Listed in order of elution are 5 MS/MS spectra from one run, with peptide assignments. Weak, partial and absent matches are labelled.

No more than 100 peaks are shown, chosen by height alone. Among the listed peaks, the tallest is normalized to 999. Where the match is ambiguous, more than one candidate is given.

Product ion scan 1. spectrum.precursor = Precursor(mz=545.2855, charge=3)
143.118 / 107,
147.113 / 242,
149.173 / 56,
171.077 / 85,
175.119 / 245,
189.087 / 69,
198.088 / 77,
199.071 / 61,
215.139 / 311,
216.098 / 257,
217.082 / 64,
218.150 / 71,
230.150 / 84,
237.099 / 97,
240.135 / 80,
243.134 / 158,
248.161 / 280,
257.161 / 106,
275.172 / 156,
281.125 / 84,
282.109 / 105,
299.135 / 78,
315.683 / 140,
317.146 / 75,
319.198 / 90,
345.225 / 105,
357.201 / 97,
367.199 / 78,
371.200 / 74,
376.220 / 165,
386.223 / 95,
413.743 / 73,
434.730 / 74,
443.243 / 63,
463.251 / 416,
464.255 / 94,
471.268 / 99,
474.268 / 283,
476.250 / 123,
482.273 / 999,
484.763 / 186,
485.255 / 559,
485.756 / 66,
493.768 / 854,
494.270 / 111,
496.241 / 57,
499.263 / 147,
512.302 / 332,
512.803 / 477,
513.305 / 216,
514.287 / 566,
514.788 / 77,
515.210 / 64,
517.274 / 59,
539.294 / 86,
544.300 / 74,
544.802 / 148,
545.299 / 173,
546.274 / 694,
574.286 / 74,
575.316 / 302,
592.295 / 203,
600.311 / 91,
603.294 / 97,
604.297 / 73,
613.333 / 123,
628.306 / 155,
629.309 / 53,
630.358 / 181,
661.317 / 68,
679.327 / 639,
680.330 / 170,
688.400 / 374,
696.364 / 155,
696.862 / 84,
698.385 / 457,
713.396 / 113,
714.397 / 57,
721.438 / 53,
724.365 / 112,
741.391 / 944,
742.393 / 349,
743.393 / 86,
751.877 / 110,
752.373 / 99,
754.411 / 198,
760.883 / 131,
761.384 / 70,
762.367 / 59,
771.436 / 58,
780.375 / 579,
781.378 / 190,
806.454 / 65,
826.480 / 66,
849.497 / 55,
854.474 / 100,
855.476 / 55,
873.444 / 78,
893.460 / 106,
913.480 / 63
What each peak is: y1 (147.113), y2 (248.161), y3 (319.198), y4 (376.220), y5 (463.251), y6 (592.295), y7 (679.327), y8 (780.375), y9 (893.460), y14++ (696.364), y15++ (760.883), b2 (243.134), b6 (613.333), b7 (741.391), b7++ (371.200), b8 (854.474), y2-H2O (230.150), y6-H2O (574.286), y7-H2O (661.317), y8-H2O (762.367), y15-H2O++ (751.877), b7-NH3 (724.365), a2 (215.139), a7 (713.396), a8 (826.480), internal SGA-H2O (198.088), internal SGA (216.098), internal K[Methyl]GG (257.161), internal SGAT (317.146), y5 13C (464.255), y7 13C (680.330), y14++ 13C (696.862), a7 13C (714.397), b7 13C (742.393), b7 13C2 (743.393), y15-H2O++ 13C (752.373), y15++ 13C (761.384), y8 13C (781.378), b8 13C (855.476)
Proposed peptides:
* IENK[Methyl]GGQITSESGATK - 90%
Molecular formula: C67H116N20O27; Calculated monoisotopic mass: 1632.8319 Da; Residues whose order the peaks leave open: N3-G6

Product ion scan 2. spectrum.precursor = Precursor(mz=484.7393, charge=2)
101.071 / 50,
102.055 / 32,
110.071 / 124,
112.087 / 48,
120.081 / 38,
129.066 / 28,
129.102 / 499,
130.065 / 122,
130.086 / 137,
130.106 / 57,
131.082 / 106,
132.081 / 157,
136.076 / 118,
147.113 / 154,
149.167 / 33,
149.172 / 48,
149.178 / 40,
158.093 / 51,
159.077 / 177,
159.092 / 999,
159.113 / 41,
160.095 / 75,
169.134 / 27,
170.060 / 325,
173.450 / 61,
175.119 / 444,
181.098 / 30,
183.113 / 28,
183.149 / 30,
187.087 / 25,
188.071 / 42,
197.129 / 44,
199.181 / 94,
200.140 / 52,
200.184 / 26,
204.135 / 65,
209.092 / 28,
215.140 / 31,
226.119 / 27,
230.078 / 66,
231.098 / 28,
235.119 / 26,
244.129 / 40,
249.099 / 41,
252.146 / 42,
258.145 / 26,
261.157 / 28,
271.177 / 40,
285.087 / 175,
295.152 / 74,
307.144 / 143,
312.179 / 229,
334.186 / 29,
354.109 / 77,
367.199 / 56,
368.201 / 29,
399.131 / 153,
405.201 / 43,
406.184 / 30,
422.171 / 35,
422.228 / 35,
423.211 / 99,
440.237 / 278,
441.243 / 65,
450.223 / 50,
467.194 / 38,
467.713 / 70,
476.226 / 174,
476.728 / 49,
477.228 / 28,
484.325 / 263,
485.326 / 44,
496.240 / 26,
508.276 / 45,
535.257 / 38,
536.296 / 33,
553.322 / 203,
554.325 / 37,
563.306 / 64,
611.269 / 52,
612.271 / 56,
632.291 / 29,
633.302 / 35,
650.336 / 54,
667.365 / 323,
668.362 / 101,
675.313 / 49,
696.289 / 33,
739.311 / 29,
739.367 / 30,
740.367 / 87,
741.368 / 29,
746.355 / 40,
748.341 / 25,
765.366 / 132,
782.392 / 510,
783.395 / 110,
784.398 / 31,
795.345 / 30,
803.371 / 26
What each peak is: y1 (175.119), y2 (312.179), y3 (440.237), y4 (553.322), y5 (667.365), y5++ (334.186), y6 (782.392), y1-NH3 (158.093), y2-NH3 (295.152), y3-H2O (422.228), y3-NH3 (423.211), y4-NH3 (536.296), y5-NH3 (650.336), y6-NH3 (765.366), b2-NH3 (285.087), b3-NH3 (399.131), precursor-NH3++ (476.226), internal N[Deamidated]N (230.078), Imm-Q (101.071), Imm-H (110.071), Imm-R-NH3 (112.087), Imm-W (159.092), Imm-W 13C (160.095), y3 13C (441.243), precursor-NH3++ 13C (476.728), precursor-NH3++ 13C2 (477.228), y4 13C (554.325), y6 13C (783.395), y6 13C2 (784.398)
Proposed peptides:
* WN[Deamidated]NIQHR - 99%
Molecular formula: C42H61N15O12; Calculated monoisotopic mass: 967.4624 Da; Residues whose order the peaks leave open: none

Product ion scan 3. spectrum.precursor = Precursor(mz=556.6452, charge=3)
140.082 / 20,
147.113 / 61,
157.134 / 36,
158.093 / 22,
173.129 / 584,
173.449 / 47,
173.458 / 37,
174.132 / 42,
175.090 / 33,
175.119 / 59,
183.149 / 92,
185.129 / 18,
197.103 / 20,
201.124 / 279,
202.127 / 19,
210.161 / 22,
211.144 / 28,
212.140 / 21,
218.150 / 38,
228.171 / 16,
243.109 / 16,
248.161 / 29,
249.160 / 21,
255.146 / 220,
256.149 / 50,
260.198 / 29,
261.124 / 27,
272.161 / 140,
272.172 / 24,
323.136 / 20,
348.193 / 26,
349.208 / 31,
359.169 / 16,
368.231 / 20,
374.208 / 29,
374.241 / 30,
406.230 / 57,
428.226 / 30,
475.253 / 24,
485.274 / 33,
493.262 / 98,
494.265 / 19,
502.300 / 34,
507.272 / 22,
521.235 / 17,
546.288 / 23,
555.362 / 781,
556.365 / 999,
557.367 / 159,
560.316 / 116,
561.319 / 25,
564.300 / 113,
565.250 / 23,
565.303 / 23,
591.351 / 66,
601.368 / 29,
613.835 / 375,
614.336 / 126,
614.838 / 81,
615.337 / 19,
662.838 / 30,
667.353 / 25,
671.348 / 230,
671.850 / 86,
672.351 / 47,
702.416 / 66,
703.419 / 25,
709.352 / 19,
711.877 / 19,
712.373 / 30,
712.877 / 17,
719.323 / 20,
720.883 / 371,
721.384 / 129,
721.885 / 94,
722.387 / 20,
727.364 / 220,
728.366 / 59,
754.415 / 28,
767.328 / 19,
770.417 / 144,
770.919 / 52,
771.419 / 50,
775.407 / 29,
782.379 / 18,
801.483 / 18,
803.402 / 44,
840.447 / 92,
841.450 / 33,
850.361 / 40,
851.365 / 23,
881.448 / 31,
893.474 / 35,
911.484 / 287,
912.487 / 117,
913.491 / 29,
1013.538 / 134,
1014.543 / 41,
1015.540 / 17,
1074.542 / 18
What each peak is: y1 (175.119), y5 (560.316), y8 (803.402), y10 (1013.538), y10++ (507.272), y12++ (613.835), y13++ (671.348), y14++ (720.883), y15++ (770.417), b2 (228.171), y1-NH3 (158.093), y3-NH3 (359.169), y13-NH3++ (662.838), y14-H2O++ (711.877), y14-NH3++ (712.373), b2-H2O (210.161), b2-NH3 (211.144), internal VN[Deamidated]GR (428.226), y5 13C (561.319), y12++ 13C (614.336), y12++ 13C2 (614.838), y12++ 13C3 (615.337), y13++ 13C (671.850), y13++ 13C2 (672.351), y14-NH3++ 13C (712.877), y14++ 13C (721.384), y14++ 13C2 (721.885), y14++ 13C3 (722.387), y15++ 13C (770.919), y15++ 13C2 (771.419), y10 13C (1014.543), y10 13C2 (1015.540)
Proposed peptides:
* KVVN[Deamidated]GRPIGADALNSR - 99%
Molecular formula: C70H122N24O23; Calculated monoisotopic mass: 1666.9115 Da; Residues whose order the peaks leave open: G5-R6, P7-I8, G9-D11, A12-S15

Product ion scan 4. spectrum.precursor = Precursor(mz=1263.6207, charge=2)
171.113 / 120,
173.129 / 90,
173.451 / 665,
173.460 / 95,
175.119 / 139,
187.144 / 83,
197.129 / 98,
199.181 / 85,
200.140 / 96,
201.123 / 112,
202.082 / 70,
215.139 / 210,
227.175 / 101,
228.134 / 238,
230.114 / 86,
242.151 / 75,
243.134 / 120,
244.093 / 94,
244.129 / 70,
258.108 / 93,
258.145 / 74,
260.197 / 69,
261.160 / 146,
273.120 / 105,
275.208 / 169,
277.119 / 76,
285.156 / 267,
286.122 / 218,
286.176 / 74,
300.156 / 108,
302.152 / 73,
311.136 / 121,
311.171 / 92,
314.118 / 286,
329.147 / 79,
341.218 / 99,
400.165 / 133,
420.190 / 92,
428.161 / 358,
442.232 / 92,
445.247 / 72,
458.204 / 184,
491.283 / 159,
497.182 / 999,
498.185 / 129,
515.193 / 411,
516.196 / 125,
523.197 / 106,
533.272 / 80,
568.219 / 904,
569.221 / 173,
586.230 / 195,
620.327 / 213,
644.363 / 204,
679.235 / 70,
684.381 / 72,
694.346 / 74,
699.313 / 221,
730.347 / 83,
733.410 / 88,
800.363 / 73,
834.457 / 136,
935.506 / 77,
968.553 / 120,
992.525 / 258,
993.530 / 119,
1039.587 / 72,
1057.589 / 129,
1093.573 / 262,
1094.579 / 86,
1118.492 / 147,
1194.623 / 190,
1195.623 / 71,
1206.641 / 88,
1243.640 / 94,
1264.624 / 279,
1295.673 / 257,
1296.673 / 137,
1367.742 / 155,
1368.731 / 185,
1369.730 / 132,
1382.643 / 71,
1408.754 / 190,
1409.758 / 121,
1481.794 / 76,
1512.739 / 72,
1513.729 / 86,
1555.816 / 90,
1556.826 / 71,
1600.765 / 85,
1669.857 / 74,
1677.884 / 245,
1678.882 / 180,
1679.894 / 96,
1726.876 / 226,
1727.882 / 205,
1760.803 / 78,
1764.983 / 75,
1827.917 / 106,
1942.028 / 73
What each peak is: y2 (275.208), y4 (491.283), y5 (620.327), y6 (733.410), y7 (834.457), y8 (935.506), y9 (992.525), y10 (1093.573), y11 (1194.623), y12 (1295.673), y13 (1408.754), y14 (1555.816), y15 (1669.857), y16 (1726.876), b3 (314.118), b4 (428.161), b5 (515.193), b6 (586.230), b7 (699.313), b8 (800.363), b11 (1118.492), b5-H2O (497.182), b6-H2O (568.219), a3 (286.122), a4 (400.165), internal GI (171.113), internal LT-CO (187.144), internal LT-H2O (197.129), internal IN-CO (200.140), internal NS (202.082), internal LT (215.139), internal IN (228.134), internal IE (243.134), internal DK (244.129), internal FL (261.160), internal NSA (273.120), internal GIN (285.156), internal ALT (286.176), internal TGNF (420.190), b5-H2O 13C (498.185), b5 13C (516.196), b6-H2O 13C (569.221), y9 13C (993.530), y10 13C (1094.579), y11 13C (1195.623), y12 13C (1296.673), y13 13C (1409.758), y14 13C (1556.826), y16 13C (1727.882)
Proposed peptides:
* C[Pyro-carbamidomethyl]GINSALTGNFLTTTGTTIETDKK - 70%
* something unlisted - 30%

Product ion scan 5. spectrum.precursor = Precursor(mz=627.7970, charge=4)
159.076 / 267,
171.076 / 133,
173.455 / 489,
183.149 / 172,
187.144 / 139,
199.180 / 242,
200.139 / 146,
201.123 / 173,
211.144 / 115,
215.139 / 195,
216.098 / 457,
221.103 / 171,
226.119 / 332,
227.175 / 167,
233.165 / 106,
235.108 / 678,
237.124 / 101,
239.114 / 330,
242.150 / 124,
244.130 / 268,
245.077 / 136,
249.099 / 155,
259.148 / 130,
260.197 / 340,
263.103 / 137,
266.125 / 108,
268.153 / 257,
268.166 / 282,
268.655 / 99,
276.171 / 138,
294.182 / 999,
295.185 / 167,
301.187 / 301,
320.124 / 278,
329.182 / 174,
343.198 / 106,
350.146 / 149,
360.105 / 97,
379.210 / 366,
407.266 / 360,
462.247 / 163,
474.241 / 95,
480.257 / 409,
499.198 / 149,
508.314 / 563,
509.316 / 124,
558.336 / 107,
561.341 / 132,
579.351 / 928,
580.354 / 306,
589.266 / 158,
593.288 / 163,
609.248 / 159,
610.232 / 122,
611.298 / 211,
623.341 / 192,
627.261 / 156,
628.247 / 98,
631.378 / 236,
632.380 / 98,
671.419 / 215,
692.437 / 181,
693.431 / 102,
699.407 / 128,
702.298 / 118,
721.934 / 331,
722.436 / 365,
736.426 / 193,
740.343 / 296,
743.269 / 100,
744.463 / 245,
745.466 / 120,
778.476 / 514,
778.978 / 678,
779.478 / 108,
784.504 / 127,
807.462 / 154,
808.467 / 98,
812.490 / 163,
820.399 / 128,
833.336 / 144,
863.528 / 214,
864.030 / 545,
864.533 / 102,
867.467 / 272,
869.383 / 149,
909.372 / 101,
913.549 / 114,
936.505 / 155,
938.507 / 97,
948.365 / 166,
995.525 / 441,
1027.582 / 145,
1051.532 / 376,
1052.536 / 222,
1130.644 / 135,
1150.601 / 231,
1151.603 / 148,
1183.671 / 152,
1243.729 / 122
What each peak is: y2 (294.182), y3 (407.266), y4 (508.314), y5 (579.351), y6 (692.437), y7 (807.462), y8 (936.505), y9 (1051.532), y10 (1150.601), y14++ (820.399), b2 (242.150), b3 (379.210), b4 (480.257), b5 (611.298), b6 (740.343), b7 (869.383), y2-H2O (276.171), y5-H2O (561.341), b4-H2O (462.247), b5-H2O (593.288), internal DKV (343.198), internal DED (360.105), internal MDKV (474.241), internal HTME (499.198), y2 13C (295.185), y4 13C (509.316), y5 13C (580.354), y7 13C (808.467), y9 13C (1052.536), y10 13C (1151.603)
Proposed peptides:
* IQHTMEEN[Deamidated]MDKVDEDIATLFK - 99%
Molecular formula: C107H170N26O39S2; Calculated monoisotopic mass: 2507.1560 Da; Residues whose order the peaks leave open: I1-Q2, N8-K11, F20-K21

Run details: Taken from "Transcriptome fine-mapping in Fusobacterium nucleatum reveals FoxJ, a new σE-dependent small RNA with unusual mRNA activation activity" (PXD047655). In terms of species, the sample is from Fusobacterium nucleatum subsp. nucleatum ATCC 23726. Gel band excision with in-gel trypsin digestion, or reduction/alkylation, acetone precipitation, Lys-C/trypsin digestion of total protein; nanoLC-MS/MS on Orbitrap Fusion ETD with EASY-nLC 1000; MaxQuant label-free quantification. The sample: strain: ATCC 23726; material: cells; genome: NZ_CP028109.1. The protease used was trypsin. Instrument used: Orbitrap Fusion. Fragmentation used: HCD.